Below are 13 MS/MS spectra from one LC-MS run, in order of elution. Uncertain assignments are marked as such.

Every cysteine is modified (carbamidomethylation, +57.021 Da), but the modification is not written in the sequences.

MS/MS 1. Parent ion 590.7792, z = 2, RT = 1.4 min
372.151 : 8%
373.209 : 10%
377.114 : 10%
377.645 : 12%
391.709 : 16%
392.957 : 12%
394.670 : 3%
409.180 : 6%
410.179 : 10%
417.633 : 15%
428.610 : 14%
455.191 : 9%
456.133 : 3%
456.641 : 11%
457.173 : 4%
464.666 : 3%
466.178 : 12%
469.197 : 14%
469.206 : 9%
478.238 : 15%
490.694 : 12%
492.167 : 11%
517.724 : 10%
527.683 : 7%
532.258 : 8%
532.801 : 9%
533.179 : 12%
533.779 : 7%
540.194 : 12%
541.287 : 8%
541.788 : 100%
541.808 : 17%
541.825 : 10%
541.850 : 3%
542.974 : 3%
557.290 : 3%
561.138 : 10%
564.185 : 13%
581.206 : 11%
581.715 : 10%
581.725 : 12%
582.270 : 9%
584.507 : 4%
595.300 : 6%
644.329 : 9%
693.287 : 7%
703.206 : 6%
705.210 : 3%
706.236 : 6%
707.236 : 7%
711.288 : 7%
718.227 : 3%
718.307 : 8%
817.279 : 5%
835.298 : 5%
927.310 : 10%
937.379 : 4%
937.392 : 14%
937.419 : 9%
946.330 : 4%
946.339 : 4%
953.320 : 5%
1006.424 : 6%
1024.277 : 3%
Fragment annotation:
- y3, 373.21
- y5, 557.29
- y6, 644.33
- b6, 711.29
- b8, 937.39
- b8++, 469.20
- b9++, 517.72
- y7-H2O++, 391.71
- y9-H2O, 1006.42
- b6-H2O, 693.29
- p-H3PO4++, 541.79
- p-NH3++, 582.27
Assignment: RGS[+79.9663]RSSPEPK (80%) or RGSRS[+79.9663]SPEPK (10%) or RGSRSS[+79.9663]PEPK (5%)
Too few site-determining ions to place the modification firmly.

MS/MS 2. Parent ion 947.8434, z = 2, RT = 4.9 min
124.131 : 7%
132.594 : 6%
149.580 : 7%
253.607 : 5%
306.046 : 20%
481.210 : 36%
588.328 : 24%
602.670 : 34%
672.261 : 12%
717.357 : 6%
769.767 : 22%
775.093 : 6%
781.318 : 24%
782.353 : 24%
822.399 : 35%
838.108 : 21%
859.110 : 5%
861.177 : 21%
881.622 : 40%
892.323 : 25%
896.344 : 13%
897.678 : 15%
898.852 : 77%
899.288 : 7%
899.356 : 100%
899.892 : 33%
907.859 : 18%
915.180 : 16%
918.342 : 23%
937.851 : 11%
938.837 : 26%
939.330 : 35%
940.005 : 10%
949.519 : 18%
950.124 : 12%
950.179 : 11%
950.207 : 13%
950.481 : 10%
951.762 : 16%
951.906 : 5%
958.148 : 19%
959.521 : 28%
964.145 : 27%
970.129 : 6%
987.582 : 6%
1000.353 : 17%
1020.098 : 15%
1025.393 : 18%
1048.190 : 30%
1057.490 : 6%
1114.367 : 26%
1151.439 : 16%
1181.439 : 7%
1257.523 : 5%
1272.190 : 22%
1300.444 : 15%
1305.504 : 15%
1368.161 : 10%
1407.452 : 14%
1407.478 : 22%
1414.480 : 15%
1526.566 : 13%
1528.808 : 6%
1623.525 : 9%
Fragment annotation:
- y4, 481.21
- y7, 781.32
- y8, 896.34
- y12, 1407.48
- b9, 1114.37
- b12, 1414.48
- b6-H3PO4, 672.26
- p-H3PO4++, 898.85
- p-H2O++, 938.84
- p-NH3++, 939.33
- p-H3PO4++ isotope, 899.36
Assignment: RDTDS[+79.9663]DTQDANDSSCK (65%) or RDT[+79.9663]DSDTQDANDSSCK (15%) or RDTDSDT[+79.9663]QDANDSSCK (10%)
Too few site-determining ions to place the modification firmly.

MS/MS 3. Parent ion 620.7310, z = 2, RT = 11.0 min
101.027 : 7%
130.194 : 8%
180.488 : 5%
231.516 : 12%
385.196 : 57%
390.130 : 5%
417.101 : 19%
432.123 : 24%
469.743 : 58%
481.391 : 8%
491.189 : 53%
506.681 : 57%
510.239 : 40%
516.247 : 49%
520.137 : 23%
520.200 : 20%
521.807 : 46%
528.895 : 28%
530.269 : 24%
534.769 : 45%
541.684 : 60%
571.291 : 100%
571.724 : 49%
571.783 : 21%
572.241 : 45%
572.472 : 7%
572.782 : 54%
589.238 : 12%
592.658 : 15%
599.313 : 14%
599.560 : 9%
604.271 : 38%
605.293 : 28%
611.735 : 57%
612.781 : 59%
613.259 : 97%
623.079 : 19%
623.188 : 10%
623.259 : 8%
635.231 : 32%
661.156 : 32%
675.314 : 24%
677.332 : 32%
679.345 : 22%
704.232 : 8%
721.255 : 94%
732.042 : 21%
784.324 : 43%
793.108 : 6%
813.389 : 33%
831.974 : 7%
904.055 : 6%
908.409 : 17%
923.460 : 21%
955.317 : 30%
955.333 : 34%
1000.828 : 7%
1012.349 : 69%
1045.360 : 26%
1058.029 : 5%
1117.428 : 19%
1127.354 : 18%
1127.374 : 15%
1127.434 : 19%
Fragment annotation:
- y5, 721.26
- y7, 955.32
- y8, 1012.35
- y8++, 506.68
- y9, 1127.37
- b5, 520.20
- y5-NH3, 704.23
- b6-H2O, 589.24
- p-H2O++, 611.74
Assignment: LDGSM[+15.9949]SY[+79.9663]SER (90%)
Modified residues: oxidation on M5 and phosphorylation on Y7 | Molecular formula: C46H74N13O23PS

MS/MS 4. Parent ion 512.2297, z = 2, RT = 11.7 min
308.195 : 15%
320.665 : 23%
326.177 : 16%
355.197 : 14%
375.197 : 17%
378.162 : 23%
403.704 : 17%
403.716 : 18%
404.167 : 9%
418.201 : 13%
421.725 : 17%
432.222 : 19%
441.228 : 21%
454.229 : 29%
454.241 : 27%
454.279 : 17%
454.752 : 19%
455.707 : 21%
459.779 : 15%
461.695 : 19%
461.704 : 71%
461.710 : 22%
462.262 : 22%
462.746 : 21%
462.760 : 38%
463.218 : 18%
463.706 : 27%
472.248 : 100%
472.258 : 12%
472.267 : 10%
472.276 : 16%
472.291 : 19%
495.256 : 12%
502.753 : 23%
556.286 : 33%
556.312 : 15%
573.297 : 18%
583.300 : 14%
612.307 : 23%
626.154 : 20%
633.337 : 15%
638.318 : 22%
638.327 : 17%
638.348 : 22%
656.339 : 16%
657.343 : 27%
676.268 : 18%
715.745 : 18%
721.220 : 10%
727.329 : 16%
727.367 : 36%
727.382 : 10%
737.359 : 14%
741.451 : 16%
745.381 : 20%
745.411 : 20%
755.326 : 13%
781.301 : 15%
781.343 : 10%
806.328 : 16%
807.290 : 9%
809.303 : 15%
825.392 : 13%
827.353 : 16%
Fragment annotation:
- y3, 375.20
- y4, 472.25
- y5, 573.30
- y8++, 461.70
- y4-H2O, 454.24
- y6-H3PO4, 656.34
- y7-H3PO4, 727.37
- y7-H2O++, 404.17
- b5-H3PO4, 454.23
Assignment: TPAT[+79.9663]TPEAR (80%) or T[+79.9663]PATTPEAR (15%)
Too few site-determining ions to place the modification firmly.

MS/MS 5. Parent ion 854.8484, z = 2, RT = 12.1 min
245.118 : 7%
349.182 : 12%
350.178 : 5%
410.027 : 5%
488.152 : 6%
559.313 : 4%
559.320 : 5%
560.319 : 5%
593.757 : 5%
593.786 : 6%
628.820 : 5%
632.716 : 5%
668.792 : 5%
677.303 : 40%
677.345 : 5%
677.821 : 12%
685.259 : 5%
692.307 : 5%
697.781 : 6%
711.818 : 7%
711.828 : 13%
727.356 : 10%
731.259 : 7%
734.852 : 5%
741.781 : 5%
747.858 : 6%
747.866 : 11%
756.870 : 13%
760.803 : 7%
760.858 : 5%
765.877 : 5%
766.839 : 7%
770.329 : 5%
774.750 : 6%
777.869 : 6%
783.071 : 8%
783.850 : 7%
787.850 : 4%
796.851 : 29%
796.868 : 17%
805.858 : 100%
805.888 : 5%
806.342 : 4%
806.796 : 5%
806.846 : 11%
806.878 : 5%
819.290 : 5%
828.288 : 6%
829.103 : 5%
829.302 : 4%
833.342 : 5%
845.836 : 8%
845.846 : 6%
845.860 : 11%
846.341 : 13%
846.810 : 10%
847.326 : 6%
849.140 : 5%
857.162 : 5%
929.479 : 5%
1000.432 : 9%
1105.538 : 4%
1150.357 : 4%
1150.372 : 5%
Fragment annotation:
- y3, 349.18
- y5, 559.32
- y8, 1000.43
- y12++, 677.30
- y13++, 760.80
- b10, 1150.37
- y12-NH3++, 668.79
- y13-H3PO4++, 711.82
- p-H3PO4++, 805.86
- p-H2O++, 845.84
- p-H2O++ isotope, 846.34
Assignment: STS[+79.9663]PAGQHHS[+79.9663]PISSR (90%)
Modified residues: phosphorylation on S3 and phosphorylation on S10 | Molecular formula: C63H103N23O29P2

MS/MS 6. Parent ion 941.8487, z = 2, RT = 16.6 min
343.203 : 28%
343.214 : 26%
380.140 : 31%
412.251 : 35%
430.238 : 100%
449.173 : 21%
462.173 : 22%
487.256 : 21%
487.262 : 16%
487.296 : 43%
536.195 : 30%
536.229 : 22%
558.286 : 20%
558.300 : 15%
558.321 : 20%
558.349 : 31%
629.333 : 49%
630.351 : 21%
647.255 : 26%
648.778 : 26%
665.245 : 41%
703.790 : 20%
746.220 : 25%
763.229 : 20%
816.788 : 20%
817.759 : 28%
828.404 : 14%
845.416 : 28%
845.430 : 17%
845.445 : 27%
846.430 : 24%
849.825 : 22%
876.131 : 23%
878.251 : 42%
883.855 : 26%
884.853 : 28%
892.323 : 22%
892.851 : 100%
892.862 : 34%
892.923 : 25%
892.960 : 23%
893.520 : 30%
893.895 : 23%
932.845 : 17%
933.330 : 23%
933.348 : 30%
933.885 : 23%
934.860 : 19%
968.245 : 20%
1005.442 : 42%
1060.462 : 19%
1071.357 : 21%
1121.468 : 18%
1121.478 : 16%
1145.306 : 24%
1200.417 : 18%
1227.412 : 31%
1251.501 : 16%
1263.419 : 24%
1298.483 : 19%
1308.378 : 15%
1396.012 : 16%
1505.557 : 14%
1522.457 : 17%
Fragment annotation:
- y3, 343.21
- y4, 430.24
- y5, 487.26
- y6, 558.30
- y7, 629.33
- y9, 845.42
- y10, 1005.44
- y15++, 816.79
- b3, 380.14
- b6, 763.23
- b7, 878.25
- b4-H2O, 449.17
- b5-H3PO4, 536.20
- b6-H3PO4, 665.25
- b11-H3PO4, 1227.41
- b14-H2O, 1522.46
- p-H3PO4++, 892.85
- p-H2O++, 932.85
- p-NH3++, 933.33
- p-H2O++ isotope, 933.35
Assignment: SYESS[+79.9663]EDCSEAAGSPAR (60%) or SYES[+79.9663]SEDCSEAAGSPAR (30%) or S[+79.9663]YESSEDCSEAAGSPAR (5%)
Too few site-determining ions to place the modification firmly.

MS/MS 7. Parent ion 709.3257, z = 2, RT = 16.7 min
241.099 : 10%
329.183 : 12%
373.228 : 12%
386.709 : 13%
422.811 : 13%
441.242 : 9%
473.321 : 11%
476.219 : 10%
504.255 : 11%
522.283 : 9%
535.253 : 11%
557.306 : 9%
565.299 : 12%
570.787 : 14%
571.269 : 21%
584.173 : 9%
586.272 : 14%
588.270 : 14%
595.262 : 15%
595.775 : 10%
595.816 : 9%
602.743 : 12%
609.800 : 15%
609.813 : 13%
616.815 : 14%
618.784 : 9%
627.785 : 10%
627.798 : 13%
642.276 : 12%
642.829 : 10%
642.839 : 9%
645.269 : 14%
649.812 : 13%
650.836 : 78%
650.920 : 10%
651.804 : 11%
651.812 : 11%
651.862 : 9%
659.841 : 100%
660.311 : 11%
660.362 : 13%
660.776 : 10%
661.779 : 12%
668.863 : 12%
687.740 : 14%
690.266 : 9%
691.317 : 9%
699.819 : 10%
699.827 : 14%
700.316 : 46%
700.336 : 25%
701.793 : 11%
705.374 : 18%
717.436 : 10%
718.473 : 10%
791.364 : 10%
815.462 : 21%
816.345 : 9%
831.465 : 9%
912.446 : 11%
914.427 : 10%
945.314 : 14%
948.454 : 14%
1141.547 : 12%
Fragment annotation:
- y4, 473.32
- y7, 831.47
- y9++, 595.26
- y10++, 651.81
- b7, 945.31
- y9-H2O++, 586.27
- p-H2O++, 700.32
Assignment: DLY[+79.9663]DDKDGLRK (90%)
Modified residues: phosphorylation on Y3 | Molecular formula: C57H93N16O24P

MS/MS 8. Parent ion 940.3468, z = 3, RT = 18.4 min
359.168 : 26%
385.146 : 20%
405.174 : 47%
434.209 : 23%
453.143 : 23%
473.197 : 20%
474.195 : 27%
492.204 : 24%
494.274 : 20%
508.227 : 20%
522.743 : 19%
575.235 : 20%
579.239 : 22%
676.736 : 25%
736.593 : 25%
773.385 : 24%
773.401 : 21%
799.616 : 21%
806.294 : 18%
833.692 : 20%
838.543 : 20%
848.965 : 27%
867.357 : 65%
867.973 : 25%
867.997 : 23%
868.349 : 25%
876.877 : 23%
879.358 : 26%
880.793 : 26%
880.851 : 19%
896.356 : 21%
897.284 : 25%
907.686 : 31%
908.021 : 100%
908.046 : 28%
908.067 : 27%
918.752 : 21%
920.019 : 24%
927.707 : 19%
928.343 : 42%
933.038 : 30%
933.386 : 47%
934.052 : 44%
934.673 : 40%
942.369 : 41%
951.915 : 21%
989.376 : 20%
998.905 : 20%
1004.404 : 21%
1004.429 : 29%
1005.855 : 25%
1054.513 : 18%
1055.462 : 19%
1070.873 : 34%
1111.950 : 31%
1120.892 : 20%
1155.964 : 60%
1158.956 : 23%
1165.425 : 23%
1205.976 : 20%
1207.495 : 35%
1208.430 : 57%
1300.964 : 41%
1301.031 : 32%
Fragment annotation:
- y16++, 1005.86
- y18++, 1120.89
- y22++, 1300.96
- b4, 405.17
- b5, 492.20
- b6, 579.24
- b9, 896.36
- y7-H2O, 928.34
- y20-H3PO4++, 1158.96
- b5-H2O, 474.20
- p-H3PO4+++, 907.69
- p-NH3+++, 934.67
Assignment: AFGESSTESDEEEEEGCGHT[+79.9663]HCVR (65%) or AFGESSTES[+79.9663]DEEEEEGCGHTHCVR (20%)
Too few site-determining ions to place the modification firmly.

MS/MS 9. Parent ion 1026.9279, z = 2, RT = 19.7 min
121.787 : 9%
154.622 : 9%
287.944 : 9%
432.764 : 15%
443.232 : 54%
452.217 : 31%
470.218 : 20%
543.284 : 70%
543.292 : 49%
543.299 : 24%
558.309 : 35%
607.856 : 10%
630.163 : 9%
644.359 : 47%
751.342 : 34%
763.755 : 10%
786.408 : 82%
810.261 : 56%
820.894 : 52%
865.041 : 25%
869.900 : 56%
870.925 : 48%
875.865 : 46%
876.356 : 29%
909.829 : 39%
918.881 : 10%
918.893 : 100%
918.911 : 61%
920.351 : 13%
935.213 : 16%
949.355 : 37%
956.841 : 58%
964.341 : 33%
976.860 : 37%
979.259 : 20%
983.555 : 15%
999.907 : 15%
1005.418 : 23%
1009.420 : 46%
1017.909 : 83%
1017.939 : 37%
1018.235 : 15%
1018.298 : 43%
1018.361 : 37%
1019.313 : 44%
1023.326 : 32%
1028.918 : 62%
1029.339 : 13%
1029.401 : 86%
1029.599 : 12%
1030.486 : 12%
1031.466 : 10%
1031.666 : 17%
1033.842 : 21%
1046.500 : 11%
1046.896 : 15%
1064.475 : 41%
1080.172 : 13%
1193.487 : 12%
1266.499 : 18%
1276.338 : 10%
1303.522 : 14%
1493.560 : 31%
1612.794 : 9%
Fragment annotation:
- y5, 543.29
- y8, 786.41
- y20++, 918.89
- b5, 470.22
- b12, 1029.40
- y20-H3PO4++, 869.90
- b5-H2O, 452.22
- p-H2O++, 1017.91
Assignment: ESPGVGGGSGDEAS[+79.9663]AATPPSSR (45%) or ESPGVGGGS[+79.9663]GDEASAATPPSSR (10%)
Too few site-determining ions to place the modification firmly.

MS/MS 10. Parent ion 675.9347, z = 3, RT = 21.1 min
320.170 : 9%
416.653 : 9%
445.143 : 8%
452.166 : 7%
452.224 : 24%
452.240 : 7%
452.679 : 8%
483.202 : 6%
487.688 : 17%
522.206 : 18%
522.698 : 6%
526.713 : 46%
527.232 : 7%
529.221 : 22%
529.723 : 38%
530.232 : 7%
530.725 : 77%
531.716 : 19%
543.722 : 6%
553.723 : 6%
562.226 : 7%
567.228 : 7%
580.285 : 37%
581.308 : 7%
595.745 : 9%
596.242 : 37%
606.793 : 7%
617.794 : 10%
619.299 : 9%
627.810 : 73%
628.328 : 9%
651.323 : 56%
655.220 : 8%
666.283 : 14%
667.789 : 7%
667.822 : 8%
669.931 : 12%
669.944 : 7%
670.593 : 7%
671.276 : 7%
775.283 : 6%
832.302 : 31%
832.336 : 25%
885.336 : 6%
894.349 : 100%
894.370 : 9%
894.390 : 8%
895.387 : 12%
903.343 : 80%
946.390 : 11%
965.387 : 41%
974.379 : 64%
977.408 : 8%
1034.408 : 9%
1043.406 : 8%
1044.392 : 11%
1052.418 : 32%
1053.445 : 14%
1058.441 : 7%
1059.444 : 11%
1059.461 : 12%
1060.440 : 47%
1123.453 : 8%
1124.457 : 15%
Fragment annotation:
- y3, 452.22
- y4, 580.29
- y5, 651.32
- y6, 894.35
- y7, 965.39
- y7++, 483.20
- y8, 1052.42
- y8++, 526.71
- y9, 1123.45
- y9++, 562.23
- b2, 320.17
- b5, 775.28
- b6, 832.30
- b6++, 416.65
- b7, 903.34
- b7++, 452.17
- b8, 974.38
- b8++, 487.69
- y8-H2O, 1034.41
- y9-NH3++, 553.72
- b7-H2O, 885.34
- b9-H2O, 1043.41
- b9-NH3, 1044.39
- b9-H2O++, 522.21
- b9-NH3++, 522.70
- p-H2O+++, 669.93
Assignment: YRPY[+79.9663]DGAASAY[+79.9663]AQNYR (80%) or Y[+79.9663]RPYDGAASAY[+79.9663]AQNYR (20%)
Too few site-determining ions to place the modification firmly.

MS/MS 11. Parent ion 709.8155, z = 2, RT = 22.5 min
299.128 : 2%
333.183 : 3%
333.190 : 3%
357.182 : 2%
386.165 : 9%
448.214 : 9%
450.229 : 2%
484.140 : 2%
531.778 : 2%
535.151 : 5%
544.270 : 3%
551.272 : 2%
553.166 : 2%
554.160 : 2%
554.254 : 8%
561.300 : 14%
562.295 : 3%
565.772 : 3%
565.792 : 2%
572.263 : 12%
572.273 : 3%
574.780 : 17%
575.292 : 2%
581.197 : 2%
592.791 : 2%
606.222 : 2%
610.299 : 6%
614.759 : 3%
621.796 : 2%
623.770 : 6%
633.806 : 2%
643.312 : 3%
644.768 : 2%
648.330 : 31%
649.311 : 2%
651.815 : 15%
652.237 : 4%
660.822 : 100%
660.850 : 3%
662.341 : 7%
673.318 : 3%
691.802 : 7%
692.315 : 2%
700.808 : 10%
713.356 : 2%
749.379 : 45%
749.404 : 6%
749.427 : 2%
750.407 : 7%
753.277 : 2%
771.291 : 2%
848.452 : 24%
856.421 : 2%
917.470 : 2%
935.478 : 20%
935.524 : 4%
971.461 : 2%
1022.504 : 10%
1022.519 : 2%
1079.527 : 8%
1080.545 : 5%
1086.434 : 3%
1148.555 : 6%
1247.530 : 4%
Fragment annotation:
- y3, 333.19
- y4, 448.21
- y5, 561.30
- y6, 648.33
- y7, 749.38
- y8, 848.45
- y9, 935.48
- y10, 1022.50
- y11, 1079.53
- y12++, 623.77
- b5, 484.14
- b8, 771.29
- b11, 1086.43
- y5-NH3, 544.27
- y9-H2O, 917.47
- y12-H3PO4, 1148.56
- y12-H3PO4++, 574.78
- y12-H2O++, 614.76
- y13-H3PO4++, 610.30
- b5-H3PO4, 386.17
- b6-H2O, 553.17
- b7-H3PO4, 572.26
- b7-H2O, 652.24
- b8-H3PO4, 673.32
- b8-H2O, 753.28
- p-H3PO4++, 660.82
- p-H2O++, 700.81
Assignment: TAS[+79.9663]GSSVTSLDGTR (99%)
Modified residues: phosphorylation on S3 | Molecular formula: C52H92N17O27P

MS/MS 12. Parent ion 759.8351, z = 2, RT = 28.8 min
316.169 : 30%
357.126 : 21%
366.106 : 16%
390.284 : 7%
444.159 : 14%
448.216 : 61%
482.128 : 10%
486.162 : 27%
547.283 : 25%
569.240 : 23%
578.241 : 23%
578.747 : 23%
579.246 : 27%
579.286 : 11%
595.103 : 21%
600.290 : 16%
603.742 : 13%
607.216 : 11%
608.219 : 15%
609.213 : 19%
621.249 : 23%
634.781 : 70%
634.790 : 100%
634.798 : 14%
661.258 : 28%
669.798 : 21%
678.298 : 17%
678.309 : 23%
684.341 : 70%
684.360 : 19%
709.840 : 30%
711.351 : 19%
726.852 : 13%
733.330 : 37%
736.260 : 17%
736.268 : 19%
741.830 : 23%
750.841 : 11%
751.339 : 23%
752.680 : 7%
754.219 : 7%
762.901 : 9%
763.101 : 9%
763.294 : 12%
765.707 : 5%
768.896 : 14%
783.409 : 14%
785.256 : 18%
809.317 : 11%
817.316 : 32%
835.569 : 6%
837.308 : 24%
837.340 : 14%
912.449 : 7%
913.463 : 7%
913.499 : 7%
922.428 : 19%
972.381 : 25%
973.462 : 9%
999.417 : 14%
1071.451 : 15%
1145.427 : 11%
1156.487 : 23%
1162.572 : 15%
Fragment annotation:
- y4, 448.22
- y5, 547.28
- y6, 684.34
- y7, 783.41
- y8, 912.45
- y9++, 578.24
- y10++, 634.79
- y11++, 678.30
- b4, 607.22
- b5, 736.26
- b7, 972.38
- b8, 1071.45
- y9-H2O++, 569.24
- y11-NH3++, 669.80
- b6-H2O, 817.32
- int LY[+79.9663]E, 486.16
- y9++ isotope, 578.75
- y9++ 2nd isotope, 579.25
Assignment: YSLY[+79.9663]EVHVSGER (99%)
Modified residues: phosphorylation on Y4 | Molecular formula: C64H96N17O24P

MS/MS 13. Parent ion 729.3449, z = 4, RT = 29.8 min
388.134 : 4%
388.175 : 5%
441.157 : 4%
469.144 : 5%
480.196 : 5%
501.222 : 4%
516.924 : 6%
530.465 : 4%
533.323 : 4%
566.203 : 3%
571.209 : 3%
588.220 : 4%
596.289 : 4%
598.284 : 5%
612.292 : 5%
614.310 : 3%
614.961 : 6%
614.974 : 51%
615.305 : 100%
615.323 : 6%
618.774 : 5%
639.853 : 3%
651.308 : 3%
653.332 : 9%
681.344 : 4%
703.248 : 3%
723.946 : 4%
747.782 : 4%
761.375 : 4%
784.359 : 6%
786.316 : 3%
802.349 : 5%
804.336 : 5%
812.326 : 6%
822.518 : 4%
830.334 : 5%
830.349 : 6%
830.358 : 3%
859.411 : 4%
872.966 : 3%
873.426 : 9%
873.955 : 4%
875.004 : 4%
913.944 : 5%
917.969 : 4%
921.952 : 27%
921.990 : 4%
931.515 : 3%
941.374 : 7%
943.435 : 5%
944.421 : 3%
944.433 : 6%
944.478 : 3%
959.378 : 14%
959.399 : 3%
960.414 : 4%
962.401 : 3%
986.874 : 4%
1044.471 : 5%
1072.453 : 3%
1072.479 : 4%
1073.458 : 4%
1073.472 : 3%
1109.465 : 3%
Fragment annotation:
- y16++, 873.43
- y17++, 921.95
- y17+++, 614.97
- b5, 588.22
- b7, 830.33
- b8, 959.38
- b9, 1072.48
- b4-H2O, 441.16
- b7-H2O, 812.33
- b8-H2O, 941.37
- a7, 802.35
- a9, 1044.47
- int EEE, 388.13
- int PQY[+79.9663], 469.14
- int EEEL, 501.22
- int PPQY[+79.9663], 566.20
- y17+++ isotope, 615.31
Assignment: EAEEEELEIPPQY[+79.9663]QAGGSGIHRPVAK (35%) or EAEEEELEIPPQYQAGGS[+79.9663]GIHRPVAK (25%)
Too few site-determining ions to place the modification firmly.

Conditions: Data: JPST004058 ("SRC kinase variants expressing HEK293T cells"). The sample was obtained from Homo sapiens. The sample: strain: HEK293T; material: cell lysate; extract: TiO2 phosphopeptide enrichment. The proteins were cleaved with trypsin.